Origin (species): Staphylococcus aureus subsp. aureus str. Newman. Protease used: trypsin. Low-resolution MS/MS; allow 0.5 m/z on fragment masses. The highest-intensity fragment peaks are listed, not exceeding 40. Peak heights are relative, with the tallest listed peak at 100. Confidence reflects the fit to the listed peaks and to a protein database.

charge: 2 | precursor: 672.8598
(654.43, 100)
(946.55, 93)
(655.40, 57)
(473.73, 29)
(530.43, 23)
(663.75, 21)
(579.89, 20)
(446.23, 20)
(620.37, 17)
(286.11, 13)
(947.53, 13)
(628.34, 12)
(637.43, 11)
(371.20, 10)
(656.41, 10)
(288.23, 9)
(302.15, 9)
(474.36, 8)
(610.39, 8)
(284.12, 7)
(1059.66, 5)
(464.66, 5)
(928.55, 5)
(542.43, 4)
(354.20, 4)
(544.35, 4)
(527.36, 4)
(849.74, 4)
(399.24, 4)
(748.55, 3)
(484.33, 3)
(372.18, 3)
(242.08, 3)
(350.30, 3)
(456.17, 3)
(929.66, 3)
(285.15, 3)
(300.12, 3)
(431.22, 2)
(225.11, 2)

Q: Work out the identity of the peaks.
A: y7 (620.37), y8 +K (748.55), y10 +PT (946.55), y10(2+) (473.73), y11 +L (1059.66), y11(2+) (530.43), y12(2+) +V (579.89), b3 +GEV (286.11), b4 +L (399.24), y4-18 (300.12), y10-18 (928.55), a4 (371.20), precursor-18(2+) (663.75), y10 M+1 (947.53)

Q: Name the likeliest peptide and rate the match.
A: GEVLPTKNTSGGGK
Estimated probability: 99%